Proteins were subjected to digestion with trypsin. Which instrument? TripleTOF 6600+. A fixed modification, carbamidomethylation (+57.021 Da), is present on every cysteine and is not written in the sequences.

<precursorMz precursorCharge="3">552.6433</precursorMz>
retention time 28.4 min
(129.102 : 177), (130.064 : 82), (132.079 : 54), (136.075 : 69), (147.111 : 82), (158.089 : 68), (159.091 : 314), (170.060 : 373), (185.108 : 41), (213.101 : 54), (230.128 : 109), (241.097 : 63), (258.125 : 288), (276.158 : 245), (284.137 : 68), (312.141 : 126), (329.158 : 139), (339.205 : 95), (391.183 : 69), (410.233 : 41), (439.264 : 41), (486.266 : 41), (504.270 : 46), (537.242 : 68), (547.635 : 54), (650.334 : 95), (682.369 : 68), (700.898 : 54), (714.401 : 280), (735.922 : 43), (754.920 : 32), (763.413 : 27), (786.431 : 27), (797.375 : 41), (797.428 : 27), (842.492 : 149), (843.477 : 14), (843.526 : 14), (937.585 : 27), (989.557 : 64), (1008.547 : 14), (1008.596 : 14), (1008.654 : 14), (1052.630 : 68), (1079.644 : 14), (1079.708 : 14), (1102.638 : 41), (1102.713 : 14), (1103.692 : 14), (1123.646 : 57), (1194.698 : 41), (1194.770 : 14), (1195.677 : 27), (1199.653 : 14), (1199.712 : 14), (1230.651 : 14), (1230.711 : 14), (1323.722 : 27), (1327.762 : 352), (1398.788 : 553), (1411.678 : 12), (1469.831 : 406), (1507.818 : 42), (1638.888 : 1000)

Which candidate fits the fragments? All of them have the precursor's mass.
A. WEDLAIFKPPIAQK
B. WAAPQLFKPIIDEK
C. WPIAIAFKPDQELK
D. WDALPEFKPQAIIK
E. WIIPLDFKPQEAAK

(B)

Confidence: 0.99
Labelled peaks: y12 1398.788, y13 1469.831, y11 1327.762, immonium W 159.091, b2 258.125, y6 714.401, y2 276.158, y1-H2O 129.102, y7 842.492, b3 329.158, a2 230.128, b6-NH3 650.334, y1 147.111, y3 391.183, b5-NH3 537.242, b12-NH3(2+) 682.369, y8 989.557, y4 504.270, int(PQLF) 486.266, y9 1102.638, y10 1230.711